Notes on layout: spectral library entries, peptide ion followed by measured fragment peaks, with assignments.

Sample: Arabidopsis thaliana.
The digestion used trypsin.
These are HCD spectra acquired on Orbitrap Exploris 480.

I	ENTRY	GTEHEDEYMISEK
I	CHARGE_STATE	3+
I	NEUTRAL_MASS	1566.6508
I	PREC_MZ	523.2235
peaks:
[129.10, 20.6] [y1-H2O]
[130.09, 15.6] [y1-NH3]
[136.08, 100.0] [Imm-Y]
[147.11, 31.4] [y1]
[159.08, 9.9] [b2]
[167.90, 6.7]
[169.64, 8.0]
[183.11, 8.8]
[217.08, 9.2] [int(SE)]
[217.14, 12.1]
[221.10, 8.5]
[227.29, 14.3]
[227.30, 43.7]
[258.15, 21.9] [y2-H2O]
[267.11, 12.6] [int(EH)]
[276.16, 14.1] [y2]
[277.93, 6.6]
[288.87, 6.9]
[345.18, 9.0] [y3-H2O]
[363.19, 83.5] [y3]
[476.27, 61.4] [y4]
[479.73, 16.8]
[514.27, 8.5]
[552.79, 7.3]
[554.22, 13.5] [b5]
[584.42, 8.4]
[586.39, 11.8]
[607.31, 36.2] [y5]
[646.42, 8.1]
[669.25, 19.2] [b6]
[770.38, 13.0] [y6]
[780.28, 19.7] [b7-H2O]
[798.29, 50.6] [b7]
[880.53, 7.7]
[933.36, 8.4] [a8]
[943.34, 11.7] [b8-H2O]
[951.33, 7.9]
[961.36, 28.9] [b8]
[1092.41, 8.8] [b9]
[1599.10, 8.3]
Probability: 0.99

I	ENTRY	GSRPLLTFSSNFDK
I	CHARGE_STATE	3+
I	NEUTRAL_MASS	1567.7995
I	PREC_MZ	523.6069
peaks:
[120.08, 100.0] [Imm-F]
[129.10, 74.5] [y1-H2O]
[130.09, 9.5] [y1-NH3]
[147.11, 14.3] [y1]
[173.13, 37.3]
[183.15, 4.3] [int(PL-CO)]
[201.12, 9.1]
[202.08, 4.5] [int(SN)]
[211.15, 5.5] [int(PL)]
[221.13, 18.6]
[227.30, 11.2]
[242.16, 13.6]
[262.14, 18.1] [y2]
[289.12, 4.6] [int(SSN)]
[298.70, 11.3]
[301.16, 13.2] [b3]
[361.21, 7.4]
[363.22, 4.1] [b7++]
[409.21, 11.4] [y3]
[413.75, 16.3]
[467.26, 5.8]
[483.31, 12.1] [a5]
[508.28, 7.0]
[511.30, 39.8] [b5]
[579.31, 14.3]
[596.39, 24.8] [a6]
[610.28, 22.3] [y5]
[624.38, 44.2] [b6]
[678.38, 11.5]
[681.40, 8.5]
[697.32, 63.2] [y6]
[697.43, 9.4]
[707.42, 21.4] [b7-H2O]
[725.43, 25.9] [b7]
[836.45, 5.0]
[844.38, 25.0] [y7]
[872.50, 5.7] [b8]
[945.44, 9.8] [y8]
[1178.62, 5.7]
[1242.62, 4.9]
Probability: 0.99

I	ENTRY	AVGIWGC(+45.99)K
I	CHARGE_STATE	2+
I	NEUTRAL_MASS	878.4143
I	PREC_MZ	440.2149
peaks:
[129.10, 5.2] [y1-H2O]
[130.07, 1.4]
[130.09, 1.9] [y1-NH3]
[136.08, 1.5]
[143.12, 100.0] [a2]
[147.11, 6.4] [y1]
[159.09, 15.6] [Imm-W]
[171.11, 20.5] [b2]
[227.29, 1.3]
[228.13, 5.8] [b3]
[244.11, 4.8] [int(WG)]
[278.10, 1.5] [y2-H2O]
[296.11, 10.8] [y2]
[313.22, 1.3]
[353.13, 22.3] [y3]
[357.19, 2.5] [int(GIW)]
[386.22, 1.0]
[393.11, 2.4] [int(WGC(+45.99))]
[409.69, 2.6]
[414.21, 6.4] [int(GIWG)]
[522.18, 1.6] [y4-NH3]
[535.22, 1.8]
[539.21, 37.6] [y4]
[563.21, 1.8]
[652.30, 4.1] [y5]
[674.28, 1.6]
[709.32, 69.1] [y6]
[808.39, 4.0] [y7]
Probability: 0.99

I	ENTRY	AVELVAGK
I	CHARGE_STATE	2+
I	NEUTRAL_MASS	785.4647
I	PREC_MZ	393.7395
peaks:
[120.08, 3.1]
[129.07, 1.3] [int(AG)]
[129.10, 7.7] [y1-H2O]
[130.09, 3.1] [y1-NH3]
[143.12, 100.0] [a2]
[147.11, 7.8] [y1]
[171.11, 31.2] [b2]
[175.12, 1.6]
[185.17, 2.8] [int(LV-CO)]
[186.12, 3.2] [y2-H2O]
[187.14, 5.8]
[197.13, 7.1]
[201.12, 3.0] [int(VE-CO)]
[204.13, 19.8] [y2]
[204.15, 1.2]
[213.16, 1.9] [int(LV)]
[215.14, 10.2] [int(EL-CO)]
[225.12, 1.3] [int(EL-H2O)]
[227.29, 1.5]
[227.30, 4.0]
[229.12, 3.5] [int(VE)]
[243.13, 12.7] [int(EL)]
[246.18, 1.7]
[275.17, 39.7] [y3]
[296.20, 2.0]
[299.17, 2.7]
[300.16, 5.7] [b3]
[324.19, 6.1] [int(VEL-H2O)]
[342.20, 9.7] [int(VEL)]
[357.21, 1.6] [y4-NH3]
[360.20, 1.4]
[374.24, 18.5] [y4]
[413.24, 3.1] [b4]
[459.27, 1.2]
[487.32, 15.3] [y5]
[544.35, 3.6]
[572.35, 5.4]
[598.36, 9.6] [y6-H2O]
[616.37, 49.7] [y6]
[715.44, 4.2] [y7]
Probability: 0.99

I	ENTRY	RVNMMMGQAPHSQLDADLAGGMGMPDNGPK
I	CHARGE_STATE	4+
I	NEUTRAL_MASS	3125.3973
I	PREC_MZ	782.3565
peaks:
[186.09, 4.0] [int(GQ)]
[227.30, 3.5]
[244.17, 3.8] [y2]
[301.19, 5.0] [y3]
[314.16, 5.1] [y6++]
[358.16, 5.1]
[415.23, 9.8] [y4]
[510.24, 3.6] [b9++]
[610.28, 6.7] [y6-NH3]
[627.31, 63.1] [y6]
[632.30, 5.4] [b5]
[689.38, 10.9]
[734.84, 9.0] [b13++]
[735.34, 9.5] [b13++ iso1]
[738.91, 9.4]
[758.35, 10.6] [y7]
[763.34, 5.4] [b6]
[773.42, 11.4]
[791.38, 9.7] [b14++]
[815.37, 44.1] [y8]
[848.89, 16.9] [b15++]
[864.39, 7.7]
[884.41, 6.6] [b16++]
[891.45, 4.0]
[932.92, 5.5] [b17-H2O++]
[933.42, 8.5] [b17-NH3++]
[941.92, 100.0] [b17++]
[946.42, 6.9] [y9]
[948.42, 6.5] [b8]
[998.47, 18.9] [b18++]
[1003.43, 8.7] [y10]
[1019.46, 13.2] [b9]
[1033.99, 5.5] [b19++]
[1060.46, 19.5] [y11]
[1063.00, 4.7]
[1067.54, 5.3]
[1091.01, 11.0] [b21++]
[1131.50, 5.2] [y12]
[1253.57, 4.2] [b11]
[1254.56, 5.9]
Probability: 0.99